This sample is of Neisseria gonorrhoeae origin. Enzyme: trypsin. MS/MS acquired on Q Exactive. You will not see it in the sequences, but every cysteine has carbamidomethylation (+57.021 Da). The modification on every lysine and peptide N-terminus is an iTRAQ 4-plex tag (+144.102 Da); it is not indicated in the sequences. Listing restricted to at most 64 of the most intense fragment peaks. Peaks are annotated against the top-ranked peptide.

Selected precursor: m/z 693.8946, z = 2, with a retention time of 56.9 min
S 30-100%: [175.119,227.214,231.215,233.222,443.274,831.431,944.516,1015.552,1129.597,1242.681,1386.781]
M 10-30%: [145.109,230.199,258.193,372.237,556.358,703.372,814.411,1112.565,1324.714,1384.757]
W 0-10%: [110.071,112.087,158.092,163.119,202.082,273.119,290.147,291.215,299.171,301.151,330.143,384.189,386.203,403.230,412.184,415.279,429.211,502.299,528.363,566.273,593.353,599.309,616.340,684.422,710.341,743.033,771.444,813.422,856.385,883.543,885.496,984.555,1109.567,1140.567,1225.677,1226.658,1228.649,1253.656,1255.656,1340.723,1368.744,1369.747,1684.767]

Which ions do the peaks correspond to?
175.119 is y_1; 290.147 is y_2; 403.230 is y_3; 502.299 is y_4; 616.340 is y_5; 703.372 is y_6; 831.431 is y_7; 944.516 is y_8; 1015.552 is y_9; 1129.597 is y_10; 258.193 is b_1; 372.237 is b_2; 443.274 is b_3; 556.358 is b_4; 684.422 is b_5; 771.444 is b_6; 885.496 is b_7; 984.555 is b_8; 158.092 is y_1-NH3; 273.119 is y_2-NH3; 386.203 is y_3-NH3; 599.309 is y_5-NH3; 813.422 is y_7-H2O; 814.411 is y_7-NH3; 1112.565 is y_10-NH3; 230.199 is a_1; 415.279 is a_3; 528.363 is a_4; 1386.781 is prec; 202.082 is int(SN); 299.171 is int(NAL); 301.151 is int(SNV); 330.143 is int(QSN); 429.211 is int(QSNV); 112.087 is Imm-R-NH3; 145.109 is intact tag

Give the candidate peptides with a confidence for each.
- INALQSNVLDR 99%